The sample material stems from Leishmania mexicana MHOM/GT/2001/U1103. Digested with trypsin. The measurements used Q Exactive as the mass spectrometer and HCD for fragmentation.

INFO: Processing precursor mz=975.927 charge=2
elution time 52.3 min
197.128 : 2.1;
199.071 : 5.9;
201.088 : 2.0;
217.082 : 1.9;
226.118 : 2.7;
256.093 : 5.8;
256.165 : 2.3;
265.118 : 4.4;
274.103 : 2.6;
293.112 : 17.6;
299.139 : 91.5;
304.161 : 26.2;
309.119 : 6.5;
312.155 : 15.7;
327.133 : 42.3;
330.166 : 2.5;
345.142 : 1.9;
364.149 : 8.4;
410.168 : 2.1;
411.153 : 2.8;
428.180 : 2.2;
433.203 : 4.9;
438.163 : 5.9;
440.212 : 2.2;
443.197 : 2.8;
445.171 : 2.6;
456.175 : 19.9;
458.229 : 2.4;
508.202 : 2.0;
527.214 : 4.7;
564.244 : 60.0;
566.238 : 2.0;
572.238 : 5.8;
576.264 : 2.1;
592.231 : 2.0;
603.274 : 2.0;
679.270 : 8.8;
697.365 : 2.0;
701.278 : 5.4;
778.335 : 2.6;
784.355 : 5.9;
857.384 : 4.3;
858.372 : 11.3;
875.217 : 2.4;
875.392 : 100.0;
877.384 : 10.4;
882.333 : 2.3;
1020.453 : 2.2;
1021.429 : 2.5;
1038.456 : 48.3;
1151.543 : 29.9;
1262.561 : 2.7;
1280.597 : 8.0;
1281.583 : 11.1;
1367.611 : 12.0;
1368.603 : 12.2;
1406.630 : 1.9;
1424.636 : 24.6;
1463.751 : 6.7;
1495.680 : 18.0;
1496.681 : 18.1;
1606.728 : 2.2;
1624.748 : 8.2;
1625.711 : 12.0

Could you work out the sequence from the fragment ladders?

The precursor at m/z 975.927 with charge 2+ has a neutral mass of 1949.839 Da.

y series read C-terminus first; origin at water plus a proton (19.018):
y2 304.161: +285.143 = a mass that would fit E + R, or V + W
y3 433.203: +129.042 = E
y4 564.244: +131.041 = M
y5 679.270: +115.026 = D
y6 778.335: +99.065 = V
y7 875.392: +97.057 = P
y8 1038.456: +163.064 = Y
y9 1151.543: +113.087 = L/I
y11 1367.611: +216.068 = a mass that would fit D + T, or E + S
y12 1424.636: +57.025 = G
y13 1495.680: +71.044 = A
Whole peptide (MH+) minus the last y ion: 455.17 = a gap that this step does not resolve

In the b series, reading runs from the N-terminus and begins at a proton (1.007):
b2 327.133: +326.126 = tentatively Y + Y
b3 456.175: +129.042 = E
b4 527.214: +71.039 = A

The steps fix (326.126 Da)EAG(216.068 Da)LYPVDME(285.143 Da), where a mass stands for residues that they leave open. Any L could be I.

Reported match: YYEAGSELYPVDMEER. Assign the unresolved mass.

- YY: calculated 326.127, observed 326.126
- SE: calculated 216.075, observed 216.068
- ER: calculated 285.144, observed 285.143
The whole peptide comes to 1949.835 Da, against 1949.839 measured.

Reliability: 99%
Labelled peaks: 197.13 [int PV]; 199.07 [int SE-H2O]; 201.09 [int EA]; 217.08 [int SE]; 256.09 [int GSE-H2O]; 265.12 [int YE-CO]; 274.10 [int GSE]; 293.11 [int YE]; 299.14 [a2]; 304.16 [y2]; 309.12 [b2-H2O]; 312.16 [int PVD]; 327.13 [b2]; 330.17 [int SEL]; 345.14 [int EAGS]; 364.15 [int YEA]; 428.18 [a3]; 433.20 [y3]; 438.16 [b3-H2O]; 443.20 [int PVDM]; 456.18 [b3]; 527.21 [b4]; 564.24 [y4]; 572.24 [int PVDME]; 679.27 [y5]; 701.28 [int PVDMEE]; 778.34 [y6]; 857.38 [y7-H2O]; 858.37 [y7-NH3]; 875.39 [y7]; 1020.45 [y8-H2O]; 1021.43 [y8-NH3]; 1038.46 [y8]; 1151.54 [y9]; 1262.56 [y10-H2O]; 1367.61 [y11]; 1368.60 [y11 13C]; 1406.63 [y12-H2O]; 1424.64 [y12]; 1495.68 [y13]; 1496.68 [y13 13C]